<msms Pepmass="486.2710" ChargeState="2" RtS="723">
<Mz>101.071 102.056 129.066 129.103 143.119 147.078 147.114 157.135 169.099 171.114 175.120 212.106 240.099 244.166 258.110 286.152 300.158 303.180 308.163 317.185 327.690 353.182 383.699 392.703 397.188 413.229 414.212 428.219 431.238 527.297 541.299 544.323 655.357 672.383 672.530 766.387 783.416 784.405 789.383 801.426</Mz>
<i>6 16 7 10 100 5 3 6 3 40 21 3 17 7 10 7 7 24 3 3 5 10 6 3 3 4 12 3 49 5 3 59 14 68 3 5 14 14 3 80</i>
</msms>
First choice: GLEQLQQR (prob. 0.99)
Bonds covered: 6 of 7
From protein: 2Fe-2S ferredoxin-type iron-sulfur binding domain protein (DEACI_0771, A0A8S0XXD4)
Organism: Acididesulfobacillus acetoxydans
Precursor neutral mass: 970.527 Da
Order not fixed by the main ion series: G1-L2
Identified fragments: {"immonium Q": 101.07, "immonium E": 102.06, "a2": 143.12, "b2": 171.11, "y1": 175.12, "int EQ-H2O": 240.10, "int EQ": 258.11, "y2-NH3": 286.15, "b3": 300.16, "y2": 303.18, "y6-NH3^2+": 392.70, "y3-H2O": 413.23, "y3-NH3": 414.21, "b4": 428.22, "y3": 431.24, "y4-NH3": 527.30, "b5": 541.30, "y4": 544.32, "y5-NH3": 655.36, "y5": 672.38, "y6-H2O": 783.42, "y6-NH3": 784.41, "y6": 801.43}

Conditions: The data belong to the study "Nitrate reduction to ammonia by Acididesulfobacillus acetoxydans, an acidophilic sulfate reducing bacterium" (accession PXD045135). Taxonomy: Acididesulfobacillus acetoxydans. Sample conditions: strain: DSM 29876; material: cells; medium: anoxic basal medium with glycerol and yeast extract; time: mid-exponential phase; treatment: nitrate as electron acceptor (20 mM nitrate). Proteolysis: trypsin. The measurements used Orbitrap Exploris 480 as the mass spectrometer and HCD for fragmentation.